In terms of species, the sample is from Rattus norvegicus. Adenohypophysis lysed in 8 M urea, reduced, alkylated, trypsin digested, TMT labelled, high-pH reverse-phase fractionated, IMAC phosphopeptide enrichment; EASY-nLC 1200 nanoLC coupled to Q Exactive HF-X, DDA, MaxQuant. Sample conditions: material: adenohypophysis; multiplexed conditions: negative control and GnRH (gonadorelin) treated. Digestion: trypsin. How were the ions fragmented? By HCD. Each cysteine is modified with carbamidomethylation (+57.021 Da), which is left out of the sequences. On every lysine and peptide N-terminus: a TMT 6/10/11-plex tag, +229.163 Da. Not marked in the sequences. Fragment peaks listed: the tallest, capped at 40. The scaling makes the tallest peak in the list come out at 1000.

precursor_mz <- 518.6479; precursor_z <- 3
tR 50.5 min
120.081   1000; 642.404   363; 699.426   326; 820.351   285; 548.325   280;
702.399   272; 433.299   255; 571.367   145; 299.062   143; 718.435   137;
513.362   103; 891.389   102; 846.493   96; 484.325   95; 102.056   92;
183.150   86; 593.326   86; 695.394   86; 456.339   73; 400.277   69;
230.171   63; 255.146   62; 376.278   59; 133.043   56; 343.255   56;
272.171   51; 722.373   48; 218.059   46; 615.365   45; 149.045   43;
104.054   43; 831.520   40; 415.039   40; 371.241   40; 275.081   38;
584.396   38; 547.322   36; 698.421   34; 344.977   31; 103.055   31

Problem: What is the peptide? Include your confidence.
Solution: GLIEPISMIVPR
Estimated confidence: 0.98
Runners-up: none in contention

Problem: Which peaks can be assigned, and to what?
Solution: b(4) at 642.404, y(6) at 702.399, b(3) at 513.362, y(4) at 484.325, Imm-E at 102.056, b(2) at 400.277, intact tag at 230.171, y(2)-17 at 255.146, y(2) at 272.171, y(5) at 615.365, Imm-M at 104.054, y(3) at 371.241